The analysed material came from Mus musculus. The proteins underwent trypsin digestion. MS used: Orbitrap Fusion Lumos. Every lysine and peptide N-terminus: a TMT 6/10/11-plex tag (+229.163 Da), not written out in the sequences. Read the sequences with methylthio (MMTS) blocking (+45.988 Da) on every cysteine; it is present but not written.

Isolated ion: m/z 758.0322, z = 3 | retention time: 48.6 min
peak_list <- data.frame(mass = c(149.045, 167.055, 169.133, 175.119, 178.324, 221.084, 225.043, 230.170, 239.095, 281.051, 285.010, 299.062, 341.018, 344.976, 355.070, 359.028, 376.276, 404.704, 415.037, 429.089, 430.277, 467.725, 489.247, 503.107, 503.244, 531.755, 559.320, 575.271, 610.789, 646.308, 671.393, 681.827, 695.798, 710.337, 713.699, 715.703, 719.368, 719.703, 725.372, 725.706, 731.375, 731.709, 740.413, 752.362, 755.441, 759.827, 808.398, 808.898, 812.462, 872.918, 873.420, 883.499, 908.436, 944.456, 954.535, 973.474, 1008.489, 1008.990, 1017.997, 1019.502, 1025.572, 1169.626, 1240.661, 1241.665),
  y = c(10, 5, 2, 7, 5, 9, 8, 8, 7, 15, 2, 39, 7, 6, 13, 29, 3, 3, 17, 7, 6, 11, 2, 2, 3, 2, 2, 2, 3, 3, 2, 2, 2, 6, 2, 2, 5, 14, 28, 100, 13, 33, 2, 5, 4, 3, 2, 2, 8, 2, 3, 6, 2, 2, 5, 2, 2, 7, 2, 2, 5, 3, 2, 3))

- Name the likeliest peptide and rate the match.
  1. SCVSRGS[Phospho]AGSAAAGPVEAAIR (confidence 85%)
2. S[Phospho]CVSRGSAGSAAAGPVEAAIR (confidence 10%)

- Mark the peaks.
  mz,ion
175.119,y1
430.277,y4
559.320,y5
755.441,y7
812.462,y8
883.499,y9
954.535,y10
1025.572,y11
1169.626,y13
1240.661,y14
808.398,b5
404.704,b5²⁺
467.725,b7-H3PO4²⁺
503.244,b8-H3PO4²⁺
531.755,b9-H3PO4²⁺
575.271,b10-H3PO4²⁺
610.789,b11-H3PO4²⁺
646.308,b12-H3PO4²⁺
681.827,b13-H3PO4²⁺
710.337,b14-H3PO4²⁺
872.918,b17-H3PO4²⁺
908.436,b18-H3PO4²⁺
725.372,precursor-H3PO4³⁺
752.362,precursor-NH3³⁺
230.170,cleaved tag
873.420,b17-H3PO4²⁺ 13C
1241.665,y14 13C

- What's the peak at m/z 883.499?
  m/z 883.499 is due to y9, that is, the last 9 residues (AGPVEAAIR), charge 1+.

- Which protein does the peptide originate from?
  BolA-like protein 1 (Bola1, Q9D8S9), residues 17 to 37.

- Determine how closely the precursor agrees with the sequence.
  Against the calculated m/z of 758.0307, the error is +1.9 ppm.

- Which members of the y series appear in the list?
  y1, y4, y5, y7, y8, y9, y10, y11, y13 and y14.